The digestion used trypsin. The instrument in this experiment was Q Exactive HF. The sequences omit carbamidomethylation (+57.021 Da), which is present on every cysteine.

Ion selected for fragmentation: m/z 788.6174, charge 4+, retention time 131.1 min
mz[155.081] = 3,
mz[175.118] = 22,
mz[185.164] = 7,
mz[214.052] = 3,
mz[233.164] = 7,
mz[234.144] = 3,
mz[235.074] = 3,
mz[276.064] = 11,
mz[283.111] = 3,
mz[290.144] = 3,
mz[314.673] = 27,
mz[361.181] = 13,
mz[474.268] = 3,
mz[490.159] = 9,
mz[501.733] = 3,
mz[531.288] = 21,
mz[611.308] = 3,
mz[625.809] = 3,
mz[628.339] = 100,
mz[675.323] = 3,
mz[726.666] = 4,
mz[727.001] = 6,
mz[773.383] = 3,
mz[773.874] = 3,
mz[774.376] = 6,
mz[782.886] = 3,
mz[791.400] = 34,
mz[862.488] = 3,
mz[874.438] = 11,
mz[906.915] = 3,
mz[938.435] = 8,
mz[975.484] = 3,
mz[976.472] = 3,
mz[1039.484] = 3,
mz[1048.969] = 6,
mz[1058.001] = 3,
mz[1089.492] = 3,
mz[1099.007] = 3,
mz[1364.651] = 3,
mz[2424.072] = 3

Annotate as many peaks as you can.
155.08,internal PG
175.12,y1
235.07,internal M(+15.99)S
276.06,b2
290.14,y2
314.67,y6++
361.18,y3
474.27,y4
490.16,b4
501.73,b8++
531.29,y5
611.31,y6-NH3
628.34,y6
675.32,b11++
773.38,y7-H2O
773.87,b13-H2O++
774.38,y7-NH3
791.40,y7
874.44,y8-CH4SO
938.44,y8
975.48,y9-CH4SO
1039.48,y9
1099.01,b20-NH3++

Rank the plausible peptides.
CDVDIRKDLYANTVM(+15.99)SGGTTM(+15.99)YPGIADR
Confidence in the match: 99%
Close rivals: none

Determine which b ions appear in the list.
b2, b4, b8 and b11.

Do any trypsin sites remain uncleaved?
Cleavage did not occur after R6 and K7; the total is 2.

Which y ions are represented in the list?
y1, y2, y3, y4, y5, y6, y7, y8 and y9.

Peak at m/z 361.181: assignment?
Peak at m/z 361.181, assigned y3: the last 3 residues (ADR), charge 1+.